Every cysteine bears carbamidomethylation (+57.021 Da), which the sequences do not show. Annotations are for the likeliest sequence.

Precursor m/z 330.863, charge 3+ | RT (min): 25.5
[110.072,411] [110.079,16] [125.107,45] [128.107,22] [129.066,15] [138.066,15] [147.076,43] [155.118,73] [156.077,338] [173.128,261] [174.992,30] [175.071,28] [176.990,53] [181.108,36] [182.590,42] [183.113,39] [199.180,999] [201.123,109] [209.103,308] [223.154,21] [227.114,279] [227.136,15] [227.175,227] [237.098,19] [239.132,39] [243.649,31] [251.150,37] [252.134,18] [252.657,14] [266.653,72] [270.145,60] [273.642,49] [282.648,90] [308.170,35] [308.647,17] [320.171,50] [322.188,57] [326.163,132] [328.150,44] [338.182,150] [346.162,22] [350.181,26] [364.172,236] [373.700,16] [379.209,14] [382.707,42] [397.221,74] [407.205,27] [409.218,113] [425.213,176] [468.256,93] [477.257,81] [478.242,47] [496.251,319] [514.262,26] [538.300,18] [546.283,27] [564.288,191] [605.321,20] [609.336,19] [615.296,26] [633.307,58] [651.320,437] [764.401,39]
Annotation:
ion	m/z
immonium H	110.072
y1-H2O	138.066
SS-CO internal	147.076
y1	156.077
LS-CO internal	173.128
SS internal	175.071
y3++	182.590
LS-H2O internal	183.113
a2	199.180
LS internal	201.123
y2-H2O	209.103
LH-CO internal	223.154
y2	227.114
b2	227.175
y4++	239.132
LH internal	251.150
y5-H2O++	273.642
y5++	282.648
SLH-H2O internal	320.171
LHA internal	322.188
y6++	326.163
SLH internal	338.182
y3-H2O	346.162
y3	364.172
y7-H2O++	373.700
y7++	382.707
SLHA internal	409.218
SSLH internal	425.213
y4	477.257
y5-H2O	546.283
y5	564.288
y6-H2O	633.307
y6	651.320
y7	764.401
Ranking:
- LLLSSLHAH: 99%
Modified residues: none; Calculated mass: 989.5658 Da; Intensity explained: 80%; Observed mass: 989.567 Da; Cleavage: one end was not made by the enzyme; Order taken from the database: none

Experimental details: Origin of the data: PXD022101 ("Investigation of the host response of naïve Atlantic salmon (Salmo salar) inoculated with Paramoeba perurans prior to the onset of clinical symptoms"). The sample under study is from Salmo salar. Sample conditions: material: blood serum. For digestion, trypsin was used. MS instrument: Q Exactive | fragmentation: HCD.